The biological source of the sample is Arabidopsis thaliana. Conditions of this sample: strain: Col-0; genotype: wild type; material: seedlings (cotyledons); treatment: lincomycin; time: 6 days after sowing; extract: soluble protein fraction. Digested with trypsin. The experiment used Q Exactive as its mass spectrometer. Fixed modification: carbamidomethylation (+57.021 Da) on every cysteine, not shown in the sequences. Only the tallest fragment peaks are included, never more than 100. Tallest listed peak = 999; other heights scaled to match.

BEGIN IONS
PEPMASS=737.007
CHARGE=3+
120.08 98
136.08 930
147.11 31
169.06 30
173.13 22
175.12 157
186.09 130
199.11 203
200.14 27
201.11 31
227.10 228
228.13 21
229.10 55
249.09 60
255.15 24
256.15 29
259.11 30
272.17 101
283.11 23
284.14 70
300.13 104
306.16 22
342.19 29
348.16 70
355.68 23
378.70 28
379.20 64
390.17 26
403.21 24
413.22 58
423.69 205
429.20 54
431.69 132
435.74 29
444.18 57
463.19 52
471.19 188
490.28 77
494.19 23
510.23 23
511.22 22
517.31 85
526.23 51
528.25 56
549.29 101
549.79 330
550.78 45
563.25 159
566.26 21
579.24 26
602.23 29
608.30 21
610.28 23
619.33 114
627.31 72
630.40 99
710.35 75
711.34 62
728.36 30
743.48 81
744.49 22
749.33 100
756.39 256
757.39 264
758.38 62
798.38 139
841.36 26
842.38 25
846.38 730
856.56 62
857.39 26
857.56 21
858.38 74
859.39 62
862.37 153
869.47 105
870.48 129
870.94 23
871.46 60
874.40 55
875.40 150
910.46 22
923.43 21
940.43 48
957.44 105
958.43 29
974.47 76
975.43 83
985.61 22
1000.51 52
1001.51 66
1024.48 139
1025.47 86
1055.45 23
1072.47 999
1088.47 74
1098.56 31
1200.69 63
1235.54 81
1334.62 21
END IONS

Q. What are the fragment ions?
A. 175.12 (y1), 272.17 (y2), 403.21 (y3), 563.25 (y4), 749.33 (y5), 846.38 (y6), 423.69 (y6++), 975.43 (y7), 1072.47 (y8), 1235.54 (y9), 1334.62 (y10), 186.09 (b2), 300.13 (b3), 413.22 (b4), 528.25 (b5), 627.31 (b6), 728.36 (b7), 875.40 (b8), 974.47 (b9), 255.15 (y2-NH3), 1055.45 (y8-NH3), 169.06 (b2-NH3), 283.11 (b3-NH3), 510.23 (b5-H2O), 511.22 (b5-NH3), 610.28 (b6-NH3), 710.35 (b7-H2O), 711.34 (b7-NH3), 857.39 (b8-H2O), 858.38 (b8-NH3), 957.44 (b9-NH3), 199.11 (int. PE-CO), 200.14 (int. NL-CO), 201.11 (int. MP-CO), 227.10 (int. PE), 228.13 (int. NL), 229.10 (int. MP), 249.09 (int. TM[+15.9949]), 256.15 (int. PW-CO), 284.14 (int. PW), 348.16 (int. VTM[+15.9949]), 390.17 (int. YPE), 444.18 (int. PWC), 463.19 (int. DVTM[+15.9949]), 136.08 (immonium Y)

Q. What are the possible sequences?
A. ANNLDVTM[+15.9949]VYPEPWCMPR [almost certain, 99%]

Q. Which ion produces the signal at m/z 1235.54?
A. You are looking at y9 at m/z 1235.54, which corresponds to the last 9 residues (YPEPWCMPR), charge 1+.